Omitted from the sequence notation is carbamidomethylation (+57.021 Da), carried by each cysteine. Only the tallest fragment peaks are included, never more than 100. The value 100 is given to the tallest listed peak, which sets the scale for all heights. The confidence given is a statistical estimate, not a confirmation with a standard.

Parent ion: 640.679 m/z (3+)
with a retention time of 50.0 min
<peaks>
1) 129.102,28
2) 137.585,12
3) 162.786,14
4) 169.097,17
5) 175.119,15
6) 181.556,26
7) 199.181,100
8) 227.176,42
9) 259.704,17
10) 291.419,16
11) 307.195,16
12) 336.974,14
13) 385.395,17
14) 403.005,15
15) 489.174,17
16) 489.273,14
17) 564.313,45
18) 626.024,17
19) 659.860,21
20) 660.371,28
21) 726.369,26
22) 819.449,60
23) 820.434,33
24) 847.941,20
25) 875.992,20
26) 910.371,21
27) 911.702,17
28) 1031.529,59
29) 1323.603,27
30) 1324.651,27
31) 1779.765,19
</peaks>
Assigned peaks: 199.181 (a2) | 1031.529 (y8) | 564.313 (y4) | 227.176 (b2) | 820.434 (y6) | 726.369 (y11++) | 175.119 (y1)
Match: LLIEKYEPNQQFLER
Certainty: 90%
Competing matches: none close
Calculated mass: 1919.0153 Da
Share of listed intensity explained: 39%
Bonds covered: 6 of 14
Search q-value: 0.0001
Taxon: Homo sapiens
Measured neutral mass: 1919.015 Da
Order not fixed by the main ion series: I3-E4, K5-E7, P8-N9, F12-E14

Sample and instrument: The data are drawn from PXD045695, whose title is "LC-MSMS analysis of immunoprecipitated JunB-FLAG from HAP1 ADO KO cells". The sample was prepared from Homo sapiens. Recorded for this sample: strain: HAP1; material: cells; genotype: ADO knockout, transfected with JUNB-FLAG plasmid; health: chronic myelogenous leukemia derived cell line; treatment: non-targeting control siRNA; dose: 25 nM siRNA; medium: IMDM; extract: JUNB-FLAG immunoprecipitation (Flag-Trap), Arg-C digest. The measurements used Orbitrap Eclipse as the mass spectrometer and HCD for fragmentation.